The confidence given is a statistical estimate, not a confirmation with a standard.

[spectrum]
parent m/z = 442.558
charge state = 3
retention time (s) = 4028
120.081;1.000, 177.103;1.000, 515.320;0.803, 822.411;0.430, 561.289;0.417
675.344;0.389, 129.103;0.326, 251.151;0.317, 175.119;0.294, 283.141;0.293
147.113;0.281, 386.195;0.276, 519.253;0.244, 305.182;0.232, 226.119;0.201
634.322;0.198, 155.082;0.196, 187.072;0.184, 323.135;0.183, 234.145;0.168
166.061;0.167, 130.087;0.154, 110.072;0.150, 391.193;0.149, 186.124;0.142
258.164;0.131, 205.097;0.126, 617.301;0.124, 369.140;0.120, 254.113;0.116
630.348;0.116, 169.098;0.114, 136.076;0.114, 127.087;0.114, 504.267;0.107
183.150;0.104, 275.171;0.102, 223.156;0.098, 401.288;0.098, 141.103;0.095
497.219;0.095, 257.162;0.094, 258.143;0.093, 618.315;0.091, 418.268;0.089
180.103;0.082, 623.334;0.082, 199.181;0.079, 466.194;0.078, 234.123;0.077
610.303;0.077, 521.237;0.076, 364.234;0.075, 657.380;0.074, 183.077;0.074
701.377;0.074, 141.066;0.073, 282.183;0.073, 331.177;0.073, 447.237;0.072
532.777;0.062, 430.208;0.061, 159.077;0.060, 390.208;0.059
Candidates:
- GFGGK(+57.02)FGVQTDR - 70%
- something unlisted - 30%
Peak assignments:
- 120.081: imm(F)
- 177.103: a2
- 822.411: y7
- 561.289: y10 2+
- 675.344: y6
- 175.119: y1
- 519.253: y4
- 391.193: y3
- 205.097: b2
- 504.267: y8 2+
- 618.315: y5
- 234.123: a3
- 447.237: internal FGGK(+57.02)
- 532.777: y9 2+

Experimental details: Sample details: organism: Gallus gallus; fraction: high-pH fraction 7. Digestion enzyme: trypsin. Instrument: Q Exactive (fragmentation by HCD).